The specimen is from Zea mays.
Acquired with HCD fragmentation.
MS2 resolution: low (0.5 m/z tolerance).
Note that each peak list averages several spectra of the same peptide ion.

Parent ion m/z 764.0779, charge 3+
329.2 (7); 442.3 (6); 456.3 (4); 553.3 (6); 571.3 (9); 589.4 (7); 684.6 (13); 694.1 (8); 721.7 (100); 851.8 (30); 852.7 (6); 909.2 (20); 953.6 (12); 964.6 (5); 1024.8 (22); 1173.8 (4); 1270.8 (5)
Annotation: 964.6: y9, 721.7: y14 2+, 909.2: y17 2+, 1024.8: y20 2+, 589.4: b6, 1173.8: y11-NH3, 1270.8: y12-NH3, 456.3: b5-H2O, 571.3: b6-H2O, 851.8: y8 or y16 2+
Candidate sequences:
  ELSGSDIFGPPPEIPARPLAAR [high]
PTMs: none | Molecular formula: C103H164N28O31 | Order taken from the database: E1-L2, S3-S5, I7-F8, G9-E13, I14-R22